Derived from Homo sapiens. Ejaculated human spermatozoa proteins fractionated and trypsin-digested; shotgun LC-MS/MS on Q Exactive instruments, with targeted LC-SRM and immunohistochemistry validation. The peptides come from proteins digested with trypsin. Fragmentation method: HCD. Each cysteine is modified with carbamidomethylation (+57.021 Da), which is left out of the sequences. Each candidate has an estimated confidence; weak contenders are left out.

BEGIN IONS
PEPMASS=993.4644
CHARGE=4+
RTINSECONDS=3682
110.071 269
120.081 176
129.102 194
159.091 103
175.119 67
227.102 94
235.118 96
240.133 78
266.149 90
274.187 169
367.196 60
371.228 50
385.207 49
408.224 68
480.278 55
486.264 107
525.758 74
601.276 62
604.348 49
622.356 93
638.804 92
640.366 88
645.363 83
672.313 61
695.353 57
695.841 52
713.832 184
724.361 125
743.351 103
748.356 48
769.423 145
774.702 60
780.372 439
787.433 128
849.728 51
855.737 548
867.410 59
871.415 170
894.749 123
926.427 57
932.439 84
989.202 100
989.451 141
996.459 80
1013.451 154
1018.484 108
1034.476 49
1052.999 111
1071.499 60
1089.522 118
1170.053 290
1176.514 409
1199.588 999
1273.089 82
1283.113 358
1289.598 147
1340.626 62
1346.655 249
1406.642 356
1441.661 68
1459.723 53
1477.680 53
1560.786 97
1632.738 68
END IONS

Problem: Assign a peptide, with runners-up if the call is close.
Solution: {"KEIDDAAQFATTDPEPHLEELGHHIYSSDSSFEVR": 0.99}

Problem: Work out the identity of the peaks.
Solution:
175.119 → y1
274.187 → y2
724.361 → y6
926.427 → y8
1013.451 → y9
1176.514 → y10
1289.598 → y11
713.832 → y12²⁺
867.410 → y15²⁺
996.459 → y17²⁺
1052.999 → y18²⁺
1170.053 → y20²⁺
780.372 → y20³⁺
1283.113 → y22²⁺
855.737 → y22³⁺
1340.626 → y23²⁺
1441.661 → y25²⁺
371.228 → b3
601.276 → b5
672.313 → b6
743.351 → b7
871.415 → b8
1018.484 → b9
1089.522 → b10
1406.642 → b13
1632.738 → b15
1273.089 → b23²⁺
894.749 → b24³⁺
932.439 → b25³⁺
240.133 → b2-H2O
235.118 → b4-NH3²⁺
989.202 → p-NH3⁴⁺
227.102 → int(PE)
110.071 → immonium H
120.081 → immonium F
989.451 → p-NH3⁴⁺ isotope